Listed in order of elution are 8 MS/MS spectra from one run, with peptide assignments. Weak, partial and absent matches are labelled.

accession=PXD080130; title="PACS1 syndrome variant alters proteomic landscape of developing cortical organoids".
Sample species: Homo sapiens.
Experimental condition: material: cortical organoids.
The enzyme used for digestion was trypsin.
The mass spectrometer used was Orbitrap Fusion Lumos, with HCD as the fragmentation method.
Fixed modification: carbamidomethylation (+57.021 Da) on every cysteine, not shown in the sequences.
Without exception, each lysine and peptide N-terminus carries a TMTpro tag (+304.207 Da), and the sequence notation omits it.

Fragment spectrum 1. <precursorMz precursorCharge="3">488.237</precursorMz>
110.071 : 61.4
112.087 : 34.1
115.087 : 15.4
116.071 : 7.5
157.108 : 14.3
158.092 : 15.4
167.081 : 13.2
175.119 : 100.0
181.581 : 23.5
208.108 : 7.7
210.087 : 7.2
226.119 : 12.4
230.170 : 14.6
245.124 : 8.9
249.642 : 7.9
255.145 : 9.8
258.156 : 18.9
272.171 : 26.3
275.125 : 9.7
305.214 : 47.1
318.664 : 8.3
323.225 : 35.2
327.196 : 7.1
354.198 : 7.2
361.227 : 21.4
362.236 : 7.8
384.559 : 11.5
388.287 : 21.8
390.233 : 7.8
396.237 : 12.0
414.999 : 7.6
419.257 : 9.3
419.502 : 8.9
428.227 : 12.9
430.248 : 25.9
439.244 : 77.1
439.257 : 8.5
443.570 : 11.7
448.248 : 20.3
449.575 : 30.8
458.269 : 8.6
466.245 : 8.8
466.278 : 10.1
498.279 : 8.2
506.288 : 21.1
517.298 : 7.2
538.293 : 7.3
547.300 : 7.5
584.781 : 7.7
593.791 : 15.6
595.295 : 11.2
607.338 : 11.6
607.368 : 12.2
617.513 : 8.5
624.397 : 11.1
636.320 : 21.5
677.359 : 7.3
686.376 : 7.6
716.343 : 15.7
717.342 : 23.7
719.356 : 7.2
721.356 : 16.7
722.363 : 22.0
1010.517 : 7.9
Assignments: 175.119: y1, 305.214: whole tag, 112.087: imm. R-NH3, 506.288: b3, 258.156: y4^2, 158.092: y1-NH3, 157.108: y1-H2O, 607.338: b4, 419.257: b2, 498.279: y4-NH3, 249.642: y4-NH3^2, 362.236: b1
Shortlist:
#1 GGSTSSS[Phospho]PSRR - 60%
#2 GGSTS[Phospho]SSPSRR - 20%
#3 GGSTSS[Phospho]SPSRR - 20%
Positional isomers that this scan does not fully resolve.

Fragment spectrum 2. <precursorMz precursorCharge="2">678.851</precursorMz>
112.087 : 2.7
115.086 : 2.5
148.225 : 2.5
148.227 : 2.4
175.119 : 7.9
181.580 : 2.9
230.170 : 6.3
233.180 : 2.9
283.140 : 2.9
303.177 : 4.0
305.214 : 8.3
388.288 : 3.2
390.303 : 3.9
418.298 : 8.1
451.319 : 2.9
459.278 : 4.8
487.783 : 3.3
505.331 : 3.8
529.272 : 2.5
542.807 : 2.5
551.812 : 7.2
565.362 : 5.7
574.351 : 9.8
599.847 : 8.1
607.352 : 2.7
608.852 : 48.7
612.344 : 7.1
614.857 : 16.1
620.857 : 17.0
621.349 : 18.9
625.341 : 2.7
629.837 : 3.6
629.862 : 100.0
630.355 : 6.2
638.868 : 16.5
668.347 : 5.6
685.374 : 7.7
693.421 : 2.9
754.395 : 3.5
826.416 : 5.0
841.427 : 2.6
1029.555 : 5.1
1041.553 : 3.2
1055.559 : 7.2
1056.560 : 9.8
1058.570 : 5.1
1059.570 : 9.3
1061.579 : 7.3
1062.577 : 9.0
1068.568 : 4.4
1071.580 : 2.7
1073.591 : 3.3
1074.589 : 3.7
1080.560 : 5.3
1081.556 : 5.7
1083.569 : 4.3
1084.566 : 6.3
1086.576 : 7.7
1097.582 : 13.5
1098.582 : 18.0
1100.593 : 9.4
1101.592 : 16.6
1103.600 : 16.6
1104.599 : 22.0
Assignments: 629.862: precursor-H3PO4^2, 574.351: b3-H3PO4, 305.214: whole tag, 418.298: b1, 175.119: y1, 685.374: y5, 668.347: y5-NH3, 459.278: y3, 303.177: y2, 390.303: a1, 505.331: b2, 754.395: y6-H3PO4, 112.087: imm. R-NH3, 841.427: y7-H3PO4, 542.807: b7-H3PO4^2
Shortlist:
#1 LSS[Phospho]PERQR - 99%
Elemental formula: C47[13C]7H95N16[15N]2O20P
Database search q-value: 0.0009

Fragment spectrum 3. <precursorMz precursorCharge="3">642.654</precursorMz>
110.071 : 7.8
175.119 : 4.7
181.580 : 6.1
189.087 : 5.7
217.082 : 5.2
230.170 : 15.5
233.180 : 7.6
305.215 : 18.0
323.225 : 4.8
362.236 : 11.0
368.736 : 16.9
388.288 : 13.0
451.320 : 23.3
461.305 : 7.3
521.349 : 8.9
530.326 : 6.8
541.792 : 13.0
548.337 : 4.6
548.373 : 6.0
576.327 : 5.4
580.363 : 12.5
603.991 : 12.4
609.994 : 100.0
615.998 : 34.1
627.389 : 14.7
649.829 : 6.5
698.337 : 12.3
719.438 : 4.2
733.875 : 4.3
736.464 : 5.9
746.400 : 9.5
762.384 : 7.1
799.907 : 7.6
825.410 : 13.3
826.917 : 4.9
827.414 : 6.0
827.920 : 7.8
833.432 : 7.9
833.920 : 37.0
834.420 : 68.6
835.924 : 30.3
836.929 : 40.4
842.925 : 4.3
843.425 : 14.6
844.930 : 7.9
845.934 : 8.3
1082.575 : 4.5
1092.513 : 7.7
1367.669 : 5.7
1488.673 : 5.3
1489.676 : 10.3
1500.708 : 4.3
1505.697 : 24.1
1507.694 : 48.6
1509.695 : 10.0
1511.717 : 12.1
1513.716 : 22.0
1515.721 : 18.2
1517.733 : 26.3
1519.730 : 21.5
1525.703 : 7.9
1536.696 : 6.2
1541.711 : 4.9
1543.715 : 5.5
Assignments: 609.994: precursor-H3PO4^3, 451.320: y1, 305.215: whole tag, 368.736: y3^2, 541.792: y7^2, 580.363: y2, 362.236: b1, 746.400: b5-H3PO4, 833.432: b6-H3PO4, 1092.513: b9-H3PO4, 461.305: b2, 530.326: b3-H3PO4, 649.829: y9^2, 736.464: y3, 1367.669: y10-H3PO4, 1082.575: y7, 733.875: y11-H3PO4^2, 719.438: y3-NH3
Shortlist:
#1 GVS[Phospho]SESSGDREK - 60%
#2 GVSS[Phospho]ESSGDREK - 35%
Positional isomers that this scan does not fully resolve.

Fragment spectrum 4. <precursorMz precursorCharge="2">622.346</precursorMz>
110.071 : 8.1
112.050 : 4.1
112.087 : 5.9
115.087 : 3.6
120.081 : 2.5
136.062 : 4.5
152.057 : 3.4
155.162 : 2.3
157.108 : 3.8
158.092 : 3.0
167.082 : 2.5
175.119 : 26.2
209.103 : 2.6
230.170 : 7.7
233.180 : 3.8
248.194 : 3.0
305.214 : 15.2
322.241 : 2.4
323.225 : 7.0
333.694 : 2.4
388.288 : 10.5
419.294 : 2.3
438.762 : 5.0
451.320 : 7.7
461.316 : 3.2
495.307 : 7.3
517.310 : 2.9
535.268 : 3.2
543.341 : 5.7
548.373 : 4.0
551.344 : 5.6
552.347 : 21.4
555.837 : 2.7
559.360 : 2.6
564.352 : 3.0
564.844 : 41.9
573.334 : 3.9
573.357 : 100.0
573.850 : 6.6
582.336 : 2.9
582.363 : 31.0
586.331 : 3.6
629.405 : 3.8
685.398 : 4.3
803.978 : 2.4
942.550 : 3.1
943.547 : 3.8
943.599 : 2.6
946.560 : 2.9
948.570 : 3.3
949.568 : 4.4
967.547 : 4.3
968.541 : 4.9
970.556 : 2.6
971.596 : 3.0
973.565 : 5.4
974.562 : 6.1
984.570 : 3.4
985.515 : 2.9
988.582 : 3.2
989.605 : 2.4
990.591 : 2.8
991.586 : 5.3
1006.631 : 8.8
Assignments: 573.357: precursor-H3PO4^2, 175.119: y1, 305.214: whole tag, 112.087: imm. R-NH3, 685.398: y7-H3PO4, 157.108: y1-H2O, 461.316: b1, 971.596: b7-H3PO4, 158.092: y1-NH3
Shortlist:
#1 RITAAAT[Phospho]R - 55%
#2 RIT[Phospho]AAATR - 30%
Positional isomers that this scan does not fully resolve.

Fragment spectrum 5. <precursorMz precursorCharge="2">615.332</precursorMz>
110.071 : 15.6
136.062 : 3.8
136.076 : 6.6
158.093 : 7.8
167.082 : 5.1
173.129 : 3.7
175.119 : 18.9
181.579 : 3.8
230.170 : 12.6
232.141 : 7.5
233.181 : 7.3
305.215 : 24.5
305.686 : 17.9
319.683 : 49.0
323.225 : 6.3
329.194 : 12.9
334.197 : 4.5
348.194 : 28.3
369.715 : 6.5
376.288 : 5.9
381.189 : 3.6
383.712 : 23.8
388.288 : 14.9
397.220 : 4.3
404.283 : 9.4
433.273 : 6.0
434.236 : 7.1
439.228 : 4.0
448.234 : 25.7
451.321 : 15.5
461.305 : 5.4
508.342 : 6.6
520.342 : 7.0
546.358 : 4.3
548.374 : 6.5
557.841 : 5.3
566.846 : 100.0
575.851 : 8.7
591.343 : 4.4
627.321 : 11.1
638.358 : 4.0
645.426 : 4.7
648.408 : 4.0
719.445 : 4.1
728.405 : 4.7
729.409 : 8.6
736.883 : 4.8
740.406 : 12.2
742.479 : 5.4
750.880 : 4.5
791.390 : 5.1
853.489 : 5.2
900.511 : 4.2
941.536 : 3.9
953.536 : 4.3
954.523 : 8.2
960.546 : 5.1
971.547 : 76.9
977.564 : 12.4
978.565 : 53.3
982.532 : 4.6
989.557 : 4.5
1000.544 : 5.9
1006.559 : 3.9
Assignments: 305.215: whole tag, 175.119: y1, 329.194: y7-H3PO4^2, 404.283: b1, 158.093: y1-NH3, 232.141: y2, 376.288: a1, 728.405: y8-H3PO4, 546.358: b3
Shortlist:
#1 VAAT[Phospho]ALSGR - 50%
#2 VAATALS[Phospho]GR - 35%
Positional isomers that this scan does not fully resolve.

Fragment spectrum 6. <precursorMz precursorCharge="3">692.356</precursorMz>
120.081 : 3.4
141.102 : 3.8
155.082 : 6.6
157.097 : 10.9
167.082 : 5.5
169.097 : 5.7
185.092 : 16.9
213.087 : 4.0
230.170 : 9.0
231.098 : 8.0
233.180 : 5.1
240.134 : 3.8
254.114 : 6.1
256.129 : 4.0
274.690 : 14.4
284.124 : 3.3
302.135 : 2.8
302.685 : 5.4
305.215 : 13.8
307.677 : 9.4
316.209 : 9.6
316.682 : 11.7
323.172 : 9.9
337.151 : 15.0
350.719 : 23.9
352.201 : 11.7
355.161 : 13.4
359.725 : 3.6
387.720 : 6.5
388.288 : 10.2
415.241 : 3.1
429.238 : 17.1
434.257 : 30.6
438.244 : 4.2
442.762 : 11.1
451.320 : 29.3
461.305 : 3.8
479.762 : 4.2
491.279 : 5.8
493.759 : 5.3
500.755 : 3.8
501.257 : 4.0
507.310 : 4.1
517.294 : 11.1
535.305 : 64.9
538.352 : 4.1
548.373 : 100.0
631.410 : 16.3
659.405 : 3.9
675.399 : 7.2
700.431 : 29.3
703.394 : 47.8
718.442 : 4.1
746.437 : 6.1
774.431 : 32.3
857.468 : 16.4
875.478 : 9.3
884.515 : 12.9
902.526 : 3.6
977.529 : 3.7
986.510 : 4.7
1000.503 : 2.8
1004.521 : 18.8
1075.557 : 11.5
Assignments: 548.373: y2, 535.305: b2, 703.394: b4, 774.431: b5, 434.257: b1, 451.320: y1, 1004.521: b7, 185.092: PS internal, 857.468: b6-H2O, 631.410: y3-H3PO4, 274.690: y2^2, 305.215: whole tag, 1075.557: b8, 517.294: b2-H2O, 157.097: PS-CO internal, 316.209: y3-H3PO4^2, 875.478: b6, 231.098: TE internal, 675.399: a4, 746.437: a5, 169.097: PA internal, 167.082: PS-H2O internal, 986.510: b7-H2O, 507.310: a2, 718.442: y4-H3PO4, 501.257: y6^2 iso1, 213.087: TE-H2O internal, 256.129: APS internal, 141.102: PA-CO internal, 500.755: y6^2, 240.134: PAA internal, 902.526: y6-H3PO4, 359.725: y4-H3PO4^2, 284.124: ATE-H2O internal, 1000.503: y6, 302.135: ATE internal
Shortlist:
#1 ETPAATEAPSST[Phospho]PK - 98%
Elemental formula: C74[13C]14H146N17[15N]4O33P

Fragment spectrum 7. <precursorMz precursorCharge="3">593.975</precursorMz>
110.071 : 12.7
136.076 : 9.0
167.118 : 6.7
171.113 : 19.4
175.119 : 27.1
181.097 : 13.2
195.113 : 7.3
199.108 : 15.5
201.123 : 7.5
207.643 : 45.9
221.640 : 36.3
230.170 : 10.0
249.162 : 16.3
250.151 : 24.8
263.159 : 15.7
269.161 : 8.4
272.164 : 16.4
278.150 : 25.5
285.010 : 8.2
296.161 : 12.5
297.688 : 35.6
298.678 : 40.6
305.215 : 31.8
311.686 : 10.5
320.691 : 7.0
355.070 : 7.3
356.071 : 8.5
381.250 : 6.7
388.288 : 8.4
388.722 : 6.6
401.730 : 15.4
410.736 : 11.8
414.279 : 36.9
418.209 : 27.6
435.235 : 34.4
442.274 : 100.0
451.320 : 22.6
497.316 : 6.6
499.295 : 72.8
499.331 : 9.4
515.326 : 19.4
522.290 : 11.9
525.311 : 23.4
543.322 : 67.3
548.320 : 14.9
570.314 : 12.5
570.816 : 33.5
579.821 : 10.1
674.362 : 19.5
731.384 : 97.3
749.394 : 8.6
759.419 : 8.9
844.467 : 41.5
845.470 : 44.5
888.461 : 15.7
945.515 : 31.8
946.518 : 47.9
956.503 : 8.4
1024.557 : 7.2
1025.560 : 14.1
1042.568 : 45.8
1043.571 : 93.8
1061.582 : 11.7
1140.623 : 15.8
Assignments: 442.274: b1, 731.384: y7-H3PO4, 543.322: b2, 1042.568: y10-H3PO4, 845.470: y8-H3PO4 iso1, 844.467: y8-H3PO4, 414.279: a1, 221.640: b1^2, 435.235: y3, 945.515: y9-H3PO4, 305.215: whole tag, 418.209: y3-NH3, 175.119: y1, 278.150: TPP-H2O internal, 525.311: b2-H2O, 674.362: y6-H3PO4, 171.113: IG internal, 515.326: a2, 272.164: b2^2, 263.159: b2-H2O^2, 199.108: TP internal, 548.320: y4, 181.097: TP-H2O internal, 110.071: imm. H, 296.161: TPP internal, 570.314: y11-H3PO4^2, 410.736: b5-H2O^2, 311.686: b3-H2O^2, 136.076: imm. Y, 195.113: PP internal, 320.691: b3^2, 167.118: PP-CO internal
Shortlist:
#1 HTPPTIGGS[Phospho]LPYR - 98%
Elemental formula: C71[13C]7H124N19[15N]2O24P

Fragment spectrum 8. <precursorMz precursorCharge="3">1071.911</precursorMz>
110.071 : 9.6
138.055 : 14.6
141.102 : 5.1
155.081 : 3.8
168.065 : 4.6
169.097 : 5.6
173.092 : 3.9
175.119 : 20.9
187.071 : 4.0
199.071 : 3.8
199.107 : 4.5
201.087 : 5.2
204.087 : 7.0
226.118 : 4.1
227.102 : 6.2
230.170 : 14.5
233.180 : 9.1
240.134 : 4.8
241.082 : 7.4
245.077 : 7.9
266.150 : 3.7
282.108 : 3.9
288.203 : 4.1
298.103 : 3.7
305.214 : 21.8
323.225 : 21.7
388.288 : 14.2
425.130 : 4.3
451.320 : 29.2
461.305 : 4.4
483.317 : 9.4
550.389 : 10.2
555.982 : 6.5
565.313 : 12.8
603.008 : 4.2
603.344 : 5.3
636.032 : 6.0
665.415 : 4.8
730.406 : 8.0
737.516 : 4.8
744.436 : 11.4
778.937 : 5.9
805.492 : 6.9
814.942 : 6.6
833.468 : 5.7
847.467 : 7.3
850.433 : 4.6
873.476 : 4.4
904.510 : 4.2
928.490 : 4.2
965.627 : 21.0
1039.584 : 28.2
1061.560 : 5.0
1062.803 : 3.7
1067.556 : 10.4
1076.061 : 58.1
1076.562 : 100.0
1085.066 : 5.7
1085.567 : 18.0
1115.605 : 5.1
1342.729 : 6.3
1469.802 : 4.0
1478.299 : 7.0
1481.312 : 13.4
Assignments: 1076.562: y20-H3PO4^2 iso1, 1076.061: y20-H3PO4^2, 305.214: whole tag, 965.627: b3, 175.119: y1, 744.436: y7, 483.317: b3^2, 1342.729: y12, 1115.605: y10, 737.516: b1, 873.476: y8, 288.203: y2
Shortlist:
#1 KLDPAQSAS[Phospho]RENLLEEQGSIALR - 50%
#2 KLDPAQS[Phospho]ASRENLLEEQGSIALR - 40%
Positional isomers that this scan does not fully resolve.